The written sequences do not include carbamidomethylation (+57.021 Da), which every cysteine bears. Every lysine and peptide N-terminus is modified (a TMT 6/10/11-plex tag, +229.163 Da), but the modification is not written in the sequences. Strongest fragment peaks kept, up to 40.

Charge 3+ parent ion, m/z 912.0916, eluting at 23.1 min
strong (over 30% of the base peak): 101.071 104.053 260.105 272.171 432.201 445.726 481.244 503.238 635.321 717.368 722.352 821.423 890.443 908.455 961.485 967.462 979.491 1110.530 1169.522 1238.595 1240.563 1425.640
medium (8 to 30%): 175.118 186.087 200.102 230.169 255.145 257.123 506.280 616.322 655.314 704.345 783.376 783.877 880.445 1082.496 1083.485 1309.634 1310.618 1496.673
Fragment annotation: 175.12 [y1+], 272.17 [y2+], 432.20 [y3+], 503.24 [y4+], 616.32 [y5+], 717.37 [y6+], 967.46 [y8+], 1082.50 [y9+], 1169.52 [y10+], 1240.56 [y11+], 1425.64 [y13+], 1496.67 [y14+], 506.28 [b2+], 635.32 [b3+], 722.35 [b4+], 821.42 [b5+], 908.46 [b6+], 979.49 [b7+], 1110.53 [b8+], 1238.60 [b9+], 1309.63 [b10+], 255.15 [y2-NH3+], 704.35 [b4-H2O+], 890.44 [b6-H2O+], 961.49 [b7-H2O+], 186.09 [GQ internal], 200.10 [QA internal], 257.12 [QAG internal], 260.11 [MQ internal], 101.07 [imm. Q], 104.05 [imm. M], 230.17 [whole tag]
Peptide: FEESVSAMQAGQASDSYTIACPR [0.99]
Mods: only the fixed ones
Calculated monoisotopic mass: 2733.2577 Da
Cleavages seen: 19 of 22
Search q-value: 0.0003

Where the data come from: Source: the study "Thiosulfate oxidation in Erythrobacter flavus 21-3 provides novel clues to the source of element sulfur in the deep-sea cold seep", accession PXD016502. This one is from Qipengyuania flava. Sample conditions: strain: 21-3; genome: CP032228; material: cells; genotype: wild type; medium: 2216E marine broth in artificial seawater. Protease used: trypsin. Which instrument and fragmentation? Q Exactive Plus and HCD.